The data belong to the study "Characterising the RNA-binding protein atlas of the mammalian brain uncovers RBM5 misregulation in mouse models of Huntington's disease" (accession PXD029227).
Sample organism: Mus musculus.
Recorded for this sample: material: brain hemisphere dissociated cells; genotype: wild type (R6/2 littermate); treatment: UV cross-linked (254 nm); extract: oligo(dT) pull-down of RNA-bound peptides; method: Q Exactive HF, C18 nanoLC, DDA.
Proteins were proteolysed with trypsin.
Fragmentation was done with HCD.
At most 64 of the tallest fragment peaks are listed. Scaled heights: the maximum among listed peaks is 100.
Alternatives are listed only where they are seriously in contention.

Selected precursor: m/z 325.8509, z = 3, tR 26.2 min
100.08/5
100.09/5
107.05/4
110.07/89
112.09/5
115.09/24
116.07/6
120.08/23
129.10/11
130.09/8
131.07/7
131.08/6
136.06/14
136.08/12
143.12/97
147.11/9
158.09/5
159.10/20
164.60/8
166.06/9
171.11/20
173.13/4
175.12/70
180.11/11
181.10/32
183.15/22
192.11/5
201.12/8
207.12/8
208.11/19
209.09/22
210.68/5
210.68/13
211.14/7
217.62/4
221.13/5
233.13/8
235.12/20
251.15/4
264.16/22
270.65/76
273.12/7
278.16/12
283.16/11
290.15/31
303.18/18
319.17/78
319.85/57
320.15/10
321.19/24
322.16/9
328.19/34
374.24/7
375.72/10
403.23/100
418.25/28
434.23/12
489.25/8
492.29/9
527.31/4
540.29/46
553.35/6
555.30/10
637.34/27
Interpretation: QPLPHIDR, confident
Mods: none
Backbone bonds with an ion: 7 of 7
From protein: CBP80/20-dependent translation initiation factor (Ctif, Q6PEE2)
Residues: 135-142
Species: Mus musculus
Order not shown by the fragments: none
Ions assigned: 110.07 immonium H; 112.09 immonium R-NH3; 158.09 y1-NH3; 175.12 y1; 183.15 int PL-CO; 207.12 int PH-CO; 208.11 b2-H2O; 209.09 b2-NH3; 211.14 int PL; 235.12 int PH; 251.15 int HI; 270.65 y4++; 273.12 y2-NH3; 278.16 b5-H2O++; 283.16 y7+++; 290.15 y2; 319.17 y5++; 319.85 precursor-H2O+++; 321.19 b3-H2O; 375.72 y6++; 403.23 y3; 418.25 b4-H2O; 540.29 y4; 555.30 b5-H2O; 637.34 y5